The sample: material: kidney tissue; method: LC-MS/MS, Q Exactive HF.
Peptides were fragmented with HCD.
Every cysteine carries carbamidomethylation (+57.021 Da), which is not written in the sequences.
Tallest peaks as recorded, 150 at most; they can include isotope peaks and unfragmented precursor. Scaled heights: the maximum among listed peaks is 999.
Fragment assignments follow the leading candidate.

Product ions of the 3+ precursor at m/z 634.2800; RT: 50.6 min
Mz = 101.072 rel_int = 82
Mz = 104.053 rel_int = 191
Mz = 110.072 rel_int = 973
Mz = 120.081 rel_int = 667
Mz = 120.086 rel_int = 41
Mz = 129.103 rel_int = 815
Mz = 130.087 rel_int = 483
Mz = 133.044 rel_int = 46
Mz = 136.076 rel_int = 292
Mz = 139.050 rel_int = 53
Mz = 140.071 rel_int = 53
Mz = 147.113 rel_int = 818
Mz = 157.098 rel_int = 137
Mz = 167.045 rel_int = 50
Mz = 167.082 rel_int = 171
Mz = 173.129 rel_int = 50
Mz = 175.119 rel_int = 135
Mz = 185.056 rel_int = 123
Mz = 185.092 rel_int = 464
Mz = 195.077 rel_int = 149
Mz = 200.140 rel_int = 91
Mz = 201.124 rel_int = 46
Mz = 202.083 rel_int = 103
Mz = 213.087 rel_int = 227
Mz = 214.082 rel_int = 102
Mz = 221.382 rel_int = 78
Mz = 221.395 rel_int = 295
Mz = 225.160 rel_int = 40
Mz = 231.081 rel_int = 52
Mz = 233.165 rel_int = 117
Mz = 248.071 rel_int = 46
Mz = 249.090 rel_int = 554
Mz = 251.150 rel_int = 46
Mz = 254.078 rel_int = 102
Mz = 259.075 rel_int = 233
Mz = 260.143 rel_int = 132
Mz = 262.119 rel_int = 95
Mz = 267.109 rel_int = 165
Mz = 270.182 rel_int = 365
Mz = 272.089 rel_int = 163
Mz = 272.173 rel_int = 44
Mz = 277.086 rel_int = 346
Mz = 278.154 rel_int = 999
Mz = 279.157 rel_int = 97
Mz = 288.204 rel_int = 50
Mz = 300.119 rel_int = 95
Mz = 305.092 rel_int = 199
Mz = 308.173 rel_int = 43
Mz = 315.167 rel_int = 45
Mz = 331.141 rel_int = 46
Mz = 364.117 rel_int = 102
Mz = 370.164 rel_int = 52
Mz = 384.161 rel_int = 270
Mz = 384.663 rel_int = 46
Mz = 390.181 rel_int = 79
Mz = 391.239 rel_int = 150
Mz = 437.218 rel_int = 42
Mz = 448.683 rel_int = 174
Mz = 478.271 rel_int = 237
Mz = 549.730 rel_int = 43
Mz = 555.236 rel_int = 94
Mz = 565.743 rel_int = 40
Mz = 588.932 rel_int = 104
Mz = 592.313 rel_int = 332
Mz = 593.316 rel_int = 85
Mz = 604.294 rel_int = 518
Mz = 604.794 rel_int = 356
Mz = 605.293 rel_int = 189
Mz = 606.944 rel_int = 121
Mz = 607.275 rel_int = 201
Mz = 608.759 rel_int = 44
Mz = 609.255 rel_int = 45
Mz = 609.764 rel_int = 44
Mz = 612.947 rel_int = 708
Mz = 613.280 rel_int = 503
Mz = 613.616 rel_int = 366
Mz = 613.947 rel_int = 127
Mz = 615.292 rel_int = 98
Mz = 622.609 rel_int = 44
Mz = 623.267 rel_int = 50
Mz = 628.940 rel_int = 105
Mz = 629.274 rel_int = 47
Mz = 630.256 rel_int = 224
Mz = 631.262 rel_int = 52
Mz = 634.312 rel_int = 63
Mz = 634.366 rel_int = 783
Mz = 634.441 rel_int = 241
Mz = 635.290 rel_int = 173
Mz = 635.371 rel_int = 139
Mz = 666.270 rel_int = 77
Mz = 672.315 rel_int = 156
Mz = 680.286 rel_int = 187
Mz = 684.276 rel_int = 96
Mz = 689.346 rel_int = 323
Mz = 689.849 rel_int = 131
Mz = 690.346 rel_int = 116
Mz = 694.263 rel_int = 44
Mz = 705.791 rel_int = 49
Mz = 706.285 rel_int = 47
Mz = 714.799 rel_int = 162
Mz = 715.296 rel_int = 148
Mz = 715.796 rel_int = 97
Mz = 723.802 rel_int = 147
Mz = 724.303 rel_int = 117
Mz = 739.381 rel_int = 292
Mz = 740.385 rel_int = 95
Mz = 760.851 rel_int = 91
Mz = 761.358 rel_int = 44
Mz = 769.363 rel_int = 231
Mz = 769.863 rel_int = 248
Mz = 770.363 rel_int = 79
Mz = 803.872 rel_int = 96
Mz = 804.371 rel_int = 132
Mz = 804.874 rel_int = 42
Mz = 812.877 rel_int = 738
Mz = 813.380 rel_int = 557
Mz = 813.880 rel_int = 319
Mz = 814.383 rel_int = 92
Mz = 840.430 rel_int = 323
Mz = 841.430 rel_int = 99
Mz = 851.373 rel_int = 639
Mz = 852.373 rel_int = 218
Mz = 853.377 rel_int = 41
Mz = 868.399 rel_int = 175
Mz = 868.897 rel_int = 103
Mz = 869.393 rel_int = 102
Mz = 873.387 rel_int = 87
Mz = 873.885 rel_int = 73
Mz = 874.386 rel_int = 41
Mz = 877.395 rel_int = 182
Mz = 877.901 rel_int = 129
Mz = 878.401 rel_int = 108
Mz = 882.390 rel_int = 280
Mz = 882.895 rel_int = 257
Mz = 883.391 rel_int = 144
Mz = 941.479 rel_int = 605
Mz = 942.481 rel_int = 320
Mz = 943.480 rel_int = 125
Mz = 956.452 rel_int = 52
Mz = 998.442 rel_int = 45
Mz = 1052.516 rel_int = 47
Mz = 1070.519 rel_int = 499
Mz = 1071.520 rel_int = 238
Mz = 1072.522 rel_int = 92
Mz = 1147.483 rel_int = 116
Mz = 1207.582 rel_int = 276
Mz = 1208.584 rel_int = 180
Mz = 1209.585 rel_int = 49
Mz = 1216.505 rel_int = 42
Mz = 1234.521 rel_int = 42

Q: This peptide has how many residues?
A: A total of 16 residues.

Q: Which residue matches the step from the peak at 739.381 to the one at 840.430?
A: The residue matching the gap of 101.049 is threonine (T), residue mass 101.048.

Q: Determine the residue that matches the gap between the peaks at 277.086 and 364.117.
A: Difference 87.031, in line with serine (S) (residue mass 87.032).

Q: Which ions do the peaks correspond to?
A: 147.113 = y1 | 278.154 = y2 | 391.239 = y3 | 478.271 = y4 | 592.313 = y5 | 739.381 = y6 | 840.430 = y7 | 941.479 = y8 | 1070.519 = y9 | 1207.582 = y10 | 604.294 = y10++ | 689.346 = y12++ | 769.363 = y13++ | 812.877 = y14++ | 877.395 = y15++ | 277.086 = b2 | 364.117 = b3 | 129.103 = y1-H2O | 130.087 = y1-NH3 | 260.143 = y2-H2O | 1052.516 = y9-H2O | 760.851 = y13-NH3++ | 803.872 = y14-H2O++ | 804.371 = y14-NH3++ | 868.399 = y15-H2O++ | 213.087 = b2-CH4SO | 259.075 = b2-H2O | 300.119 = b3-CH4SO | 630.256 = b6-CH4SO | 249.090 = a2 | 612.947 = precursor-CH4SO+++ | 173.129 = internal-SI-CO | 201.124 = internal-SI | 202.083 = internal-NS | 248.071 = internal-SC | 251.150 = internal-IH | 262.119 = internal-FN | 267.109 = internal-HE | 305.092 = internal-SCG | 308.173 = internal-GIH | 315.167 = internal-NSI | 437.218 = internal-GIHE | 104.053 = M immonium | 110.072 = H immonium | 120.081 = F immonium | 133.044 = C(cam) immonium | 279.157 = y2 iso1 | 593.316 = y5 iso1 | 604.794 = y10++ iso1 | 605.293 = y10++ iso2 | 613.280 = precursor-CH4SO+++ iso1 | 613.616 = precursor-CH4SO+++ iso2 | 613.947 = precursor-CH4SO+++ iso3 | 631.262 = b6-CH4SO iso1 | 689.849 = y12++ iso1 | 690.346 = y12++ iso2 | 740.385 = y6 iso1 | 761.358 = y13-NH3++ iso1 | 769.863 = y13++ iso1 | 770.363 = y13++ iso2 | 804.874 = y14-NH3++ iso1 | 813.380 = y14++ iso1 | 813.880 = y14++ iso2 | 814.383 = y14++ iso3 | 841.430 = y7 iso1 | 868.897 = y15-H2O++ iso1 | 869.393 = y15-H2O++ iso2 | 877.901 = y15++ iso1 | 878.401 = y15++ iso2 | 942.481 = y8 iso1 | 943.480 = y8 iso2 | 1071.520 = y9 iso1 | 1072.522 = y9 iso2 | 1208.584 = y10 iso1 | 1209.585 = y10 iso2

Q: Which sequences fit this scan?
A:
* M[Oxidation]ESCGIHETTFNSIMK - very high, 99%

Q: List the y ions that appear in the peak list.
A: y1, y2, y3, y4, y5, y6, y7, y8, y9, y10, y12, y13, y14 and y15.

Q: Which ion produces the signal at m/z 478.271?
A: The ion y4 gives the peak at m/z 478.271; it corresponds to the last 4 residues (SIMK), charge 1+.

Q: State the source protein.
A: Actin, cytoplasmic 2 (ACTG1, P63261), residues 269 to 284; number of other genes with the same peptide: 5.